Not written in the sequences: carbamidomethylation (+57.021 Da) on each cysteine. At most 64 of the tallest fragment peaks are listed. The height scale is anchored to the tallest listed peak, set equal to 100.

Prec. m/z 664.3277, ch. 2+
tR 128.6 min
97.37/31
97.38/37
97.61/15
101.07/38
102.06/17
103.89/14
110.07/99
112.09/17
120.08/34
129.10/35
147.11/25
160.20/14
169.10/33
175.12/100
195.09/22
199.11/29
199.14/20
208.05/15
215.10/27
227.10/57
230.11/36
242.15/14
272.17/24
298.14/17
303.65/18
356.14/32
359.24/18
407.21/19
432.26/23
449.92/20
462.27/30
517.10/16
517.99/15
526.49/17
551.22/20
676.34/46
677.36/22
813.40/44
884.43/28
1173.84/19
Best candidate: VDTQAHGMELAR (0.99)
Mods: none
Formula: C54H90N18O19S
Calculated mass: 1326.6350 Da
Precursor error: +4.4 ppm
Explained intensity: 39%
Peptide ends: one end was not made by the enzyme
Stretches of unproven order: V1-D2, T3-Q4, G7-E9, L10-A11
Ion assignments: 101.07 -> Q immonium | 102.06 -> E immonium | 110.07 -> H immonium | 112.09 -> R-NH3 immonium | 175.12 -> y1 | 215.10 -> b2 | 359.24 -> y3 | 407.21 -> y7++ | 676.34 -> y6 | 813.40 -> y7 | 884.43 -> y8

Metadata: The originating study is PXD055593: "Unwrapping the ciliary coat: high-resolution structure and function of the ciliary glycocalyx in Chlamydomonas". This one is from Chlamydomonas reinhardtii. The sample: strain: M32; genotype: wild type; material: isolated cilia. Cleavage enzyme: trypsin. Instrument and fragmentation method: Q Exactive HF, HCD.